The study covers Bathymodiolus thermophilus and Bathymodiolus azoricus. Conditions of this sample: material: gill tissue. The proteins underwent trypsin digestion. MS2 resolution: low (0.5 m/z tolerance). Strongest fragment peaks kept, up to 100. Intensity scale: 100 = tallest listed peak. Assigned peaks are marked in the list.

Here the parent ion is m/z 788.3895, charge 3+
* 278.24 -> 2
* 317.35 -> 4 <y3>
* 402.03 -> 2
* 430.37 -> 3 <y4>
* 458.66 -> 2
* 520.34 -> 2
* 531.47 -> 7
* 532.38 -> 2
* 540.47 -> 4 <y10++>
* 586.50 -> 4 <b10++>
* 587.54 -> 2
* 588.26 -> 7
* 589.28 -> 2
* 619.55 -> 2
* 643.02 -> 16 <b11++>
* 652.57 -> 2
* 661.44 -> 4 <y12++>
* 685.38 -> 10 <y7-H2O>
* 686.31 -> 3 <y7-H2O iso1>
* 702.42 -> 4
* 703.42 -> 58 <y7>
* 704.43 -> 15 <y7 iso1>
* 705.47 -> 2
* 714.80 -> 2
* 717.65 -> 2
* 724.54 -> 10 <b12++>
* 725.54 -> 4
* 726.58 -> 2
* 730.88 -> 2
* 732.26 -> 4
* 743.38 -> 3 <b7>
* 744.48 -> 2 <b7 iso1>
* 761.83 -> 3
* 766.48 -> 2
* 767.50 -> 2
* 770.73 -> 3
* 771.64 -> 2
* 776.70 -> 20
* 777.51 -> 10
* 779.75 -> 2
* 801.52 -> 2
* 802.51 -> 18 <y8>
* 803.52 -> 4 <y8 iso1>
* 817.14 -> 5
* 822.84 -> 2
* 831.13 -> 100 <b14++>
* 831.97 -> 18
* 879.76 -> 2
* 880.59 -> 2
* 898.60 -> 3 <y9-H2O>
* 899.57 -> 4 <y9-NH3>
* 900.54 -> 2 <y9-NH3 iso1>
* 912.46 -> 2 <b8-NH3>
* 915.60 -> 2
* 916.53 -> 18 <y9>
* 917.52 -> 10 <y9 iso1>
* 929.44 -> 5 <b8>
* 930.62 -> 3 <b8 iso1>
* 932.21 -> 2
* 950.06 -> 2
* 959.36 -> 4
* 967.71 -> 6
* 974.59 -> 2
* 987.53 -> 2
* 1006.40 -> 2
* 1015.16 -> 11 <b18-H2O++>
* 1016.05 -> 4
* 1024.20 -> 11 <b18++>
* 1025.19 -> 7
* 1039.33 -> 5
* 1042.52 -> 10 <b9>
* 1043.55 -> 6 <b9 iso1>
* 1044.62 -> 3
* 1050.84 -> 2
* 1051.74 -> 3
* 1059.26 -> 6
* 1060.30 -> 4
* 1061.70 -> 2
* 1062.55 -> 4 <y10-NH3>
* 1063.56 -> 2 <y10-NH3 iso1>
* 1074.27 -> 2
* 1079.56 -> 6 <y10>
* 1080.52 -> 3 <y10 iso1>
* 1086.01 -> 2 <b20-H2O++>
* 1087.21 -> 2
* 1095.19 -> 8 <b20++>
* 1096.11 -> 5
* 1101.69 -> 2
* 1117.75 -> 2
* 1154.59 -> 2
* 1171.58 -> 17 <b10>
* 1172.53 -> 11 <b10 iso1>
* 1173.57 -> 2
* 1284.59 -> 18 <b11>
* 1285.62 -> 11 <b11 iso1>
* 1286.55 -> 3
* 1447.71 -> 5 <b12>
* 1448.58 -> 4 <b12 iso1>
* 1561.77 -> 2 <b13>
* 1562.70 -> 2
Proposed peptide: IGVEDNDWIELYNVN[+0.9840]GTIAAR 95%
Mass error: +1.1 ppm | Share of listed intensity explained: 68% | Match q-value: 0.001 | Observed mass: 2362.147 Da | Order not shown by the fragments: I1-D7, N15-T17